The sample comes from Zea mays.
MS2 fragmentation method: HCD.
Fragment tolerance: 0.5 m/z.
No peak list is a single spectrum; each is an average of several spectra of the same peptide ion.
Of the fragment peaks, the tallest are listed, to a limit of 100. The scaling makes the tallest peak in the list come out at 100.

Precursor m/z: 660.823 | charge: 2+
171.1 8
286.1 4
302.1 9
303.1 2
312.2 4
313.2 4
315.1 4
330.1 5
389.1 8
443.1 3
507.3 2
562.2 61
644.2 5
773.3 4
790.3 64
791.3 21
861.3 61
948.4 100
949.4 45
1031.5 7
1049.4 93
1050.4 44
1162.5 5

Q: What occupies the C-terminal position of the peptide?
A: The residue is arginine (R).

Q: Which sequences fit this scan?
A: ASITSAEVSQDGR (very high, 99%)

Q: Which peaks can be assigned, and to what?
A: y9 (948.4); y10 (1049.4); y7 (790.3); y5 (562.2); y8 (861.3); y9 isotope (949.4); y10 isotope (1050.4); y7 isotope (791.3); y10-H2O (1031.5); y11 (1162.5); y3-NH3 (330.1); y6-NH3 (644.2); y7-NH3 (773.3); b5-NH3 (443.1)

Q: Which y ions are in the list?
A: y5, y7, y8, y9, y10 and y11.

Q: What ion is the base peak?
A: What appears at m/z 948.4 is y9, namely the last 9 residues (SAEVSQDGR), charge 1+.

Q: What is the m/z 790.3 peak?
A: Identity of m/z 790.3: y7 - the last 7 residues (EVSQDGR), charge 1+.